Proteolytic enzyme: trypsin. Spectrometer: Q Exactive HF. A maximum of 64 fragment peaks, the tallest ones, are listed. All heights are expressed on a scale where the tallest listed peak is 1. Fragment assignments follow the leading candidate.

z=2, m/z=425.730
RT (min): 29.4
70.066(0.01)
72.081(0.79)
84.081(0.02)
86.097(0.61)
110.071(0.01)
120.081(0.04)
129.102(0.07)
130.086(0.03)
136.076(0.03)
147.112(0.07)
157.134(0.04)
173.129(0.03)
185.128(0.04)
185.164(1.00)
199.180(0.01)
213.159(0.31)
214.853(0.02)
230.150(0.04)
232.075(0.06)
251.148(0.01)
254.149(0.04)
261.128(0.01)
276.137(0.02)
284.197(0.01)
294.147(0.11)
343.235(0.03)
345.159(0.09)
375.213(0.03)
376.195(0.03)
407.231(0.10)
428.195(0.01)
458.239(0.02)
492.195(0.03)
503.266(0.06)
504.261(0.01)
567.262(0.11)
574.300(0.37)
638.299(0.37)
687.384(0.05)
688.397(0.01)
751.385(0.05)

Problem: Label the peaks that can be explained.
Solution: y1 at 147.112, y2 at 294.147, y3 at 407.231, y4 at 567.262, y5 at 638.299, y6 at 751.385, y6^2 at 376.195, b2 at 213.159, b3 at 284.197, y1-18 at 129.102, y1-17 at 130.086, y2-64 at 230.150, y2-18 at 276.137, y3-64 at 343.235, y4-64 at 503.266, y5-64 at 574.300, y6-64 at 687.384, a2 at 185.164, internal LA-28 at 157.134, internal LA at 185.128, internal AC(+57.02) at 232.075, internal LM(+15.99) at 261.128, internal LAC(+57.02) at 345.159, internal LAC(+57.02)L at 458.239, internal AC(+57.02)LM(+15.99) at 492.195, imm(V) at 72.081, imm(K-17) at 84.081, imm(L/I) at 86.097

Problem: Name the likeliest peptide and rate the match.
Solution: VLAC(+57.02)LM(+15.99)K (prob. 99%)

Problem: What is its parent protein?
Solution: Putative odorant binding protein 18 (OBP18, G8B1M3), residues 120 to 126.